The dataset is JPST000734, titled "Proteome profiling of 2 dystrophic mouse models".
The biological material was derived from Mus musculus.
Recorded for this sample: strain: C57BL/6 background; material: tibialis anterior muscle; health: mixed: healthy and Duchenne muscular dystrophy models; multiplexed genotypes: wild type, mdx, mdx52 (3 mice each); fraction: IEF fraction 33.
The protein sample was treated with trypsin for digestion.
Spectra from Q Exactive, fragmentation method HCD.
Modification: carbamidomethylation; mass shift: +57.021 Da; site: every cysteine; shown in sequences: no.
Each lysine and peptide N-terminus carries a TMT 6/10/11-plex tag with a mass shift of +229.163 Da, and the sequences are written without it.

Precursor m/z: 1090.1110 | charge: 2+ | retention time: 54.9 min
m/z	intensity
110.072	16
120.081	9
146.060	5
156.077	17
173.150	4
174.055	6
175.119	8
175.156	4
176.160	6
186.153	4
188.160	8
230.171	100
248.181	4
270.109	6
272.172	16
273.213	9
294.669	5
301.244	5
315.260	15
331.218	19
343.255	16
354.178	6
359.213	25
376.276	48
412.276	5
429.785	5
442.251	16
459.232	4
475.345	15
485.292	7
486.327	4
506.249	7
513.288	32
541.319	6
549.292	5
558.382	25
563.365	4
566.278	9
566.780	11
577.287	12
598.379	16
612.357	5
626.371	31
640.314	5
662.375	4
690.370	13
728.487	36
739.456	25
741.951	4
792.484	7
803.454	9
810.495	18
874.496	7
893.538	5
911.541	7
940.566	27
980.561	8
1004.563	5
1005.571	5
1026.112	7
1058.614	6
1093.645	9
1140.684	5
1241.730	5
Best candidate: EM(+15.99)ALLATSLPDGIM(+15.99)VK, probability 99%
Elemental formula: C90[13C]8H169N19[15N]2O29S2; Precursor error: +1.3 ppm; Protein's organism: Mus musculus
Ions assigned: intact tag 230.171, y1 376.276, y5-CH4SO 728.487, b3-CH4SO 513.288, b4-CH4SO 626.371, y7-CH4SO 940.566, b5-CH4SO 739.456, y3-CH4SO 558.382, b1 359.213, a1 331.218, b6-CH4SO 810.495, b2-CH4SO 442.251, y2 475.345, b4 690.370, b3 577.287, b5 803.454, b7-CH4SO 911.541, b2 506.249, y5 792.484, b6 874.496, int. PDG 270.109, y9-CH4SO 1140.684, y7+i 1005.571, a3 549.292, y7 1004.563, y10-CH4SO 1241.730, a4 662.375